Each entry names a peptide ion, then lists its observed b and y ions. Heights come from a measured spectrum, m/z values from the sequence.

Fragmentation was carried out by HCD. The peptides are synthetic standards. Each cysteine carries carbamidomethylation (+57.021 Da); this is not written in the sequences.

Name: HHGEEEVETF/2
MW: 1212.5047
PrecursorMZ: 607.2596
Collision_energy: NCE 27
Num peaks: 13
166.086 66 y1
267.134 78 y2
275.125 12 b2
360.141 18 b6++
396.177 7 y3
409.675 17 b7++
474.196 32 b8++
524.720 20 b9++
590.232 11 b5
719.274 53 b6
818.343 60 b7
947.385 100 b8
1048.433 17 b9

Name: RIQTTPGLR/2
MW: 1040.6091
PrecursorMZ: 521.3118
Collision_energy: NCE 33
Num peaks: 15
175.119 85 y1
270.192 3 b2
288.203 1 y2
345.224 2 y3
377.714 4 b7++
398.251 4 b3
442.277 16 y4
499.299 100 b4
543.325 8 y5
600.346 44 b5
644.373 17 y6
754.421 49 b7
772.431 30 y7
867.505 35 b8
885.515 37 y8

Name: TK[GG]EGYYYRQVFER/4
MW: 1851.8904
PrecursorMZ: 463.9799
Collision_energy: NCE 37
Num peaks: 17
175.119 55 y1
226.119 4 y3++
237.121 2 b3++
304.162 13 y2
344.193 5 b2
417.733 15 y6++
451.230 31 y3
473.235 5 b3
499.264 94 y7++
530.257 6 b4
550.298 14 y4
580.796 100 y8++
662.328 18 y9++
678.357 24 y5
690.838 44 y10++
693.320 6 b5
755.360 37 y11++